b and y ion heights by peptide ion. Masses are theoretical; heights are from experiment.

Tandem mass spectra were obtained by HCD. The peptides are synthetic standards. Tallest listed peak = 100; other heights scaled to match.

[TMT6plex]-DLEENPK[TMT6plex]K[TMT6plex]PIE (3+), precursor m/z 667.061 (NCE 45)
148.06 3 y1
261.14 5 y2
345.20 100 b1
358.20 7 y3
458.28 24 b2
585.39 9 y6(2+)
587.32 30 b3
642.86 7 b7(2+)
715.46 8 y4
716.37 23 b4
827.99 1 y10(2+)
830.41 23 b5
927.46 3 b6
1169.77 1 y6

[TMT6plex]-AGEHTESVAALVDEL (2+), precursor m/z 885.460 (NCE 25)
261.14 1 y2
376.17 2 y3
471.23 4 b7(2+)
475.24 2 y4
520.76 7 b8(2+)
556.28 36 b9(2+)
588.32 3 y5
591.80 100 b10(2+)
624.33 2 b4
648.34 44 b11(2+)
659.36 2 y6
697.88 13 b12(2+)
725.38 1 b5
730.40 1 y7
755.39 24 b13(2+)
819.91 18 b14(2+)
854.42 2 b6
941.45 2 b7
1040.52 5 b8
1111.56 6 b9
1182.60 6 b10
1295.68 4 b11
1394.75 1 b12

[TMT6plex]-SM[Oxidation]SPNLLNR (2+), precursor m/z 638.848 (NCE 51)
175.12 100 y1
289.16 15 y2
317.20 56 b1
402.25 14 y3
464.24 9 b2
515.33 10 y4
551.27 13 b3
629.37 5 y5
726.43 43 y6
762.37 7 b5
813.46 10 y7

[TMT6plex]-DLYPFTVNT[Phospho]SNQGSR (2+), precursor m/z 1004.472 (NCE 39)
175.12 12 y1
319.17 4 y3
345.20 100 b1
447.23 7 y4
458.28 72 b2
561.27 5 y5
621.34 57 b3
648.31 17 y6
718.40 2 b4
865.47 7 b5
966.51 6 b6
1065.58 3 b7

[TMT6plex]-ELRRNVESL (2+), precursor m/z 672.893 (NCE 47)
132.10 34 y1
219.13 35 y2
348.18 4 y3
359.21 100 b1
392.75 25 b4(2+)
437.25 20 y7(2+)
449.77 18 b5(2+)
472.30 47 b2
493.79 10 y8(2+)
499.31 8 b6(2+)
563.83 25 b7(2+)
607.35 8 b8(2+)
628.40 27 b3
717.39 20 y6
873.49 6 y7
1126.65 5 b7

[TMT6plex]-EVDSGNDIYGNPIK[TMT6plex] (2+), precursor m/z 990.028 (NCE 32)
359.21 37 b1
376.28 84 y1
458.28 20 b2
489.36 5 y2
573.31 77 b3
586.41 100 y3
660.34 12 b4
700.46 15 y4
717.36 6 b5
757.48 33 y5
831.40 11 b6
920.54 30 y6
946.43 79 b7
1033.62 26 y7
1059.52 32 b8
1148.65 6 y8
1222.58 20 b9
1262.69 3 y9
1279.60 10 b10
1319.72 6 y10
1393.64 43 b11
1406.75 23 y11
1490.70 3 b12
1521.77 9 y12
1603.78 9 b13
1620.84 7 y13

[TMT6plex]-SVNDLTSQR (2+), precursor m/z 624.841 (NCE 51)
175.12 52 y1
303.18 8 y2
317.20 43 b1
390.21 7 y3
416.27 23 b2
491.26 5 y4
530.31 25 b3
604.34 21 y5
645.34 100 b4
719.37 2 y6
758.42 5 b5
833.41 1 y7

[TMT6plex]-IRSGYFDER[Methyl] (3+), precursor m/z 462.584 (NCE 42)
189.13 38 y1
250.18 9 b2(2+)
293.70 1 b3(2+)
318.18 100 y2
322.21 2 b4(2+)
343.25 9 b1
403.74 6 b5(2+)
433.20 17 y3
477.27 4 b6(2+)
534.79 25 b7(2+)
580.27 15 y4
743.34 3 y5
800.36 5 y6
806.47 3 b5
887.39 7 y7

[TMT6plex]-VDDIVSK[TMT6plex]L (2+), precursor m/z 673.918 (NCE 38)
329.24 29 b1
444.27 45 b2
489.36 15 y2
559.29 100 b3
576.39 39 y3
608.37 28 b7(2+)
672.38 36 b4
675.46 32 y4
771.45 30 b5
788.54 40 y5
858.48 12 b6
903.57 25 y6
1018.60 22 y7

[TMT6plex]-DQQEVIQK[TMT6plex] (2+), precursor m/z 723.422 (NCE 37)
345.20 100 b1
376.28 64 y1
473.26 41 b2
504.33 70 y2
601.31 21 b3
617.42 48 y3
716.49 25 y4
730.36 67 b4
829.43 78 b5
845.53 20 y5
942.51 49 b6
973.59 12 y6
1070.57 25 b7
1101.65 33 y7

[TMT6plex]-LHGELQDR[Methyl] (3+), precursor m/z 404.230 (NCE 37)
189.13 79 y1
240.66 89 b2(2+)
269.17 32 b3(2+)
304.16 17 y2
333.69 17 b4(2+)
343.25 100 b1
432.22 42 y3
480.31 16 b2
537.33 12 b3
545.30 33 y4
666.38 14 b4
674.35 5 y5
731.37 16 y6

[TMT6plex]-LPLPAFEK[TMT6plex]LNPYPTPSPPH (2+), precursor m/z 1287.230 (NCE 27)
156.08 8 y1
253.13 4 y2
343.25 70 b1
350.18 85 y3
437.21 4 y4
440.31 2 b2
534.27 38 y5
553.39 40 b3
635.31 2 y6
721.48 7 b5
732.37 51 y7
868.55 4 b6
895.43 4 y8
921.55 7 b12(2+)
992.48 39 y9
997.59 7 b7
1011.04 14 y16(2+)
1020.60 15 b14(2+)
1106.53 13 y10
1112.64 43 b16(2+)
1116.11 100 y18(2+)
1161.17 3 b17(2+)
1209.70 8 b18(2+)
1219.61 3 y11
1354.85 5 b8
1467.93 8 b9
1576.87 4 y12
1581.98 22 b10
1842.09 14 b12

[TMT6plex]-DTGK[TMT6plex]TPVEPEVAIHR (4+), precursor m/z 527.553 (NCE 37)
175.12 37 y1
248.65 3 y4(2+)
298.19 3 y5(2+)
312.18 15 y2
345.20 3 b1
411.24 23 y7(2+)
425.26 18 y3
430.77 33 b4(2+)
446.24 3 b2
481.29 94 b5(2+)
496.30 50 y4
529.82 4 b6(2+)
579.35 76 b7(2+)
595.37 47 y5
643.87 100 b8(2+)
724.41 19 y6
756.92 26 b10(2+)
821.46 39 y7
950.51 4 y8